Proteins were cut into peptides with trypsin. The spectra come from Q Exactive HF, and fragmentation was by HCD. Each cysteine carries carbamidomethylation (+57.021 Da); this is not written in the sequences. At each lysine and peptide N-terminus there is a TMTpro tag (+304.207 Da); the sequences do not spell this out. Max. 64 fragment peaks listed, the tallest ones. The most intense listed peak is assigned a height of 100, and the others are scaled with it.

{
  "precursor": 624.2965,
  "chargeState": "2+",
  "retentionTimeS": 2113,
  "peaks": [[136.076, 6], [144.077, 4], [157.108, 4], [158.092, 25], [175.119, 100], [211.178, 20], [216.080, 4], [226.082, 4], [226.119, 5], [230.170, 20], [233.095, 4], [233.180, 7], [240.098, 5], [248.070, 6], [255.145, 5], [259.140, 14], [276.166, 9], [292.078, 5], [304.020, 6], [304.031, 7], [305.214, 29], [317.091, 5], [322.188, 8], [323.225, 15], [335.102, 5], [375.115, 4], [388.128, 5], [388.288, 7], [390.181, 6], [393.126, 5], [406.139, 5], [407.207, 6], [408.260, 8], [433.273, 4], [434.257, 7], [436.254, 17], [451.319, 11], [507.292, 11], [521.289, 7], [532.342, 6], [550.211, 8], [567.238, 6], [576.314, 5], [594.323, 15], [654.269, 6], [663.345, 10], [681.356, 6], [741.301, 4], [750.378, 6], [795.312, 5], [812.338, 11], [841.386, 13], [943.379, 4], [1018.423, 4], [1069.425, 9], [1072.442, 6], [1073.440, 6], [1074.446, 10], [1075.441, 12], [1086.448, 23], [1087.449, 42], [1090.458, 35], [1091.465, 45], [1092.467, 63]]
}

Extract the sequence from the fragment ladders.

The precursor ion at m/z 624.2965 carries charge 2+, so its neutral mass is 1246.578 Da.

Take water plus a proton (19.018) as the start and read the y series from the C-terminus:
y1 175.119: +156.101 = R
y2 276.166: +101.047 = T
y3 407.207: +131.041 = M
y4 567.238: +160.031 = C(+57.02)
y5 654.269: +87.031 = S
y6 741.301: +87.032 = S
y7 812.338: +71.037 = A
From the end of the y ladder to the whole peptide (MH+): 435.25 = M with the terminal +304.21

b-ion series, N-terminus onward, starting at 1.007 (a proton):
b1 436.254: +435.247 = M with the terminal +304.21
b2 507.292: +71.038 = A
b3 594.323: +87.031 = S
b4 681.356: +87.033 = S
b5 841.386: +160.030 = C(+57.02)
MH+ - H2O - last b ion: 388.19 = a gap (residues unknown)

The peptide comes out as MASSCMTR, calculated mass 1246.579 Da.

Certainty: high
Explained peaks: y1 = 175.12, whole tag = 305.21, y1-17 = 158.09, b1 = 436.25, b3 = 594.32, y2-17 = 259.14, b5 = 841.39, b2 = 507.29, y7 = 812.34, b4-18 = 663.35, y2 = 276.17, y4-17 = 550.21, a1 = 408.26, y3-17 = 390.18, b4 = 681.36, y5 = 654.27, y3 = 407.21, y4 = 567.24, internal SSC = 335.10, internal CMT = 393.13, internal ASSC = 406.14, internal SSC-18 = 317.09, b3-18 = 576.31, y7-17 = 795.31, y1-18 = 157.11, y6 = 741.30, internal CMT-18 = 375.12